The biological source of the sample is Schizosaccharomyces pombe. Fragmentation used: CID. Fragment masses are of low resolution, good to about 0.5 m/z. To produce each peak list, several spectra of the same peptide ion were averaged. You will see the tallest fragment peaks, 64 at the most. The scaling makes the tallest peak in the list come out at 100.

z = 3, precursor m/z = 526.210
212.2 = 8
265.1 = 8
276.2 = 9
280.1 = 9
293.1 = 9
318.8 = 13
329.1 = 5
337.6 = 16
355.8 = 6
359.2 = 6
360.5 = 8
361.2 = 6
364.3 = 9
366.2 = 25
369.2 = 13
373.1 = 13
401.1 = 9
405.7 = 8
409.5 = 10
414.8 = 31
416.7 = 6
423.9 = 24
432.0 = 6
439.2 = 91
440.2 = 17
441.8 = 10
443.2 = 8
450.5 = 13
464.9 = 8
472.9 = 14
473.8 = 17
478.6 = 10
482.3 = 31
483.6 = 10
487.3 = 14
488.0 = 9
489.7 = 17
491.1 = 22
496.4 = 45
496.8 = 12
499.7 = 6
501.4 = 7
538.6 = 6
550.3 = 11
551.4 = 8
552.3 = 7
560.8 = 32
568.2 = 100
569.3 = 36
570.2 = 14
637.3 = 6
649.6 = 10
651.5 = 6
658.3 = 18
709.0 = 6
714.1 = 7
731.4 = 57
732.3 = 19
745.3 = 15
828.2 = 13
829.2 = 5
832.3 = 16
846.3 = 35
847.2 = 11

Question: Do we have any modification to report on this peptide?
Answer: Yes, record carbamidomethylation on C1 and carbamidomethylation on C3.

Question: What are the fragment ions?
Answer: 276.2: y2 | 280.1: b4^2 | 337.6: b5^2 | 364.3: b6-H2O^2 | 366.2: y5^2 | 373.1: b6^2 | 414.8: b7-H2O^2 | 416.7: y6^2 | 423.9: b7^2 | 439.2: y3 | 440.2: y3+i | 496.4: b8-H2O^2 | 550.3: y4-H2O | 560.8: b9-H2O^2 | 568.2: y4 | 569.3: y4+i | 651.5: b10^2 | 658.3: y10^2 | 709.0: y11^2 | 731.4: y5 | 732.3: y5+i | 745.3: b6 | 832.3: y6 | 846.3: b7 | 847.2: b7+i

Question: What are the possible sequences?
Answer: C[Carbamidomethyl]TC[Carbamidomethyl]HDATYEYTR, probability 99%